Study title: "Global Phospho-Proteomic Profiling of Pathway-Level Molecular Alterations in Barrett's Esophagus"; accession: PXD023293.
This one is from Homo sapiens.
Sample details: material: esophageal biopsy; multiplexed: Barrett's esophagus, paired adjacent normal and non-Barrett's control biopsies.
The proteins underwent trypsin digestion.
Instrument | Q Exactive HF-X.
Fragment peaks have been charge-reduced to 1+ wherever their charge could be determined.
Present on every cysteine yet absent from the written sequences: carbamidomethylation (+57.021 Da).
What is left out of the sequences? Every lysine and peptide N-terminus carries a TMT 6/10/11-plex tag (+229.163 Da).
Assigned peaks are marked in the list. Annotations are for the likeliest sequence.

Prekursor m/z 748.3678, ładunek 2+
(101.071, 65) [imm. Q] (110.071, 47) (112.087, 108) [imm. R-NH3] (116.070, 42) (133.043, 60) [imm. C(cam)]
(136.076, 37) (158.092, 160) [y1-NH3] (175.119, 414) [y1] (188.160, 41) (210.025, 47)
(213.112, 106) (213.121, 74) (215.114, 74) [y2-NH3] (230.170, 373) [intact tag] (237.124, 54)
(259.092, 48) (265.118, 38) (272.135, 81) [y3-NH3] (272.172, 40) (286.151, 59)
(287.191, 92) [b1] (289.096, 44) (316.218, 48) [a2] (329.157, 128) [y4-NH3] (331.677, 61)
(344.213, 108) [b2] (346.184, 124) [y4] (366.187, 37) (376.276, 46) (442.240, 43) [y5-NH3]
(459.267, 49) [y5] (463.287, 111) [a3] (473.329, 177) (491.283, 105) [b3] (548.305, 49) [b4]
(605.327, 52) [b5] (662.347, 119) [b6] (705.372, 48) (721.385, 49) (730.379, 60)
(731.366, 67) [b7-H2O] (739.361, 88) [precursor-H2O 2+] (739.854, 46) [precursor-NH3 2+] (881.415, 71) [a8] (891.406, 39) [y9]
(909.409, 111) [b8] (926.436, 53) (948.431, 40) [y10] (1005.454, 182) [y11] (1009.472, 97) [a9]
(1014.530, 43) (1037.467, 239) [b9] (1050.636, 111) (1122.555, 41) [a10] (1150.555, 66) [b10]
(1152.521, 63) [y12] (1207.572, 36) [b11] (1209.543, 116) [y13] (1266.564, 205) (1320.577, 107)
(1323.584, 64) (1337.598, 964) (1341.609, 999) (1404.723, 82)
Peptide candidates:
#1 GGFGGGSCQLGGGR (prob. 99%)
Modifications: only the fixed ones; Formula: C58[13C]4H99N20[15N]O20S; Theoretical neutral mass: 1494.7201 Da; Error: +0.7 ppm; Share of listed intensity explained: 49%; Neutral mass: 1494.721 Da; Termini: one end was not made by the enzyme